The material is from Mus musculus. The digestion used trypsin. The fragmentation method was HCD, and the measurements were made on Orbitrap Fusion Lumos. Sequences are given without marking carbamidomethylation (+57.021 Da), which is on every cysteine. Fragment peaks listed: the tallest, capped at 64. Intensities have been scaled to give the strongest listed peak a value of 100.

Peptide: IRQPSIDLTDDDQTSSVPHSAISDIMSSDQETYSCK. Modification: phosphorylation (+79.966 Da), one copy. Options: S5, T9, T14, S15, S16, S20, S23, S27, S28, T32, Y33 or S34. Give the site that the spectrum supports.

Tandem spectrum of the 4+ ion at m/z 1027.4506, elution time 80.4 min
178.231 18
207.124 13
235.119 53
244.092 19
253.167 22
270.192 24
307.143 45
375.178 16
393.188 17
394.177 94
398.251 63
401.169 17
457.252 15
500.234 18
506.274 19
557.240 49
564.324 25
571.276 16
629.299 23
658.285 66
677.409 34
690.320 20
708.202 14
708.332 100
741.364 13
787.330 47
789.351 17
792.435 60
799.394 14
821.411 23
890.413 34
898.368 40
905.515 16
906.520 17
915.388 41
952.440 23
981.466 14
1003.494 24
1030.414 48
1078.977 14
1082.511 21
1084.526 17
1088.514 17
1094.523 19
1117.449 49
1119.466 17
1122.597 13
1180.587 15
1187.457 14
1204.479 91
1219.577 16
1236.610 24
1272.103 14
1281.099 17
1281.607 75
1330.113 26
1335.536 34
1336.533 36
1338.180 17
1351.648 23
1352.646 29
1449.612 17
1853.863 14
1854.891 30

The evidence from b_7+ at 890.413 and b_8+ at 1003.494 fits S5 and not T9. The observation of b_13++ at 789.351, b_7+ at 890.413 and b_8+ at 1003.494 is consistent with S5 and inconsistent with T14. The fragment evidence, b_13++ at 789.351, b_7+ at 890.413 and b_8+ at 1003.494, agrees with S5 but not with S15. The site is S5, and the peptide is written IRQPS(+79.97)IDLTDDDQTSSVPHSAISDIMSSDQETYSCK.

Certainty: 0.99
Identified fragments: 207.124 [PH-CO internal] | 235.119 [PH internal] | 244.092 [DQ internal] | 253.167 [b_2-NH3+] | 270.192 [b_2+] | 307.143 [y_2+] | 393.188 [PHSA internal] | 394.177 [y_3+] | 398.251 [b_3+] | 506.274 [PHSAI internal] | 557.240 [y_4+] | 564.324 [b_5-H3PO4+] | 658.285 [y_5+] | 677.409 [b_6-H3PO4+] | 787.330 [y_6+] | 789.351 [b_13++] | 792.435 [b_7-H3PO4+] | 890.413 [b_7+] | 898.368 [y_7-NH3+] | 905.515 [b_8-H3PO4+] | 906.520 [b_8-H3PO4+ isotope] | 915.388 [y_7+] | 1003.494 [b_8+] | 1030.414 [y_8+] | 1117.449 [y_9+] | 1187.457 [y_10-NH3+] | 1204.479 [y_10+] | 1219.577 [b_10+] | 1236.610 [b_11-H3PO4+] | 1281.099 [b_24-H3PO4++] | 1330.113 [b_24++] | 1351.648 [b_12-H3PO4+] | 1352.646 [b_12-H3PO4+ isotope] | 1449.612 [b_12+]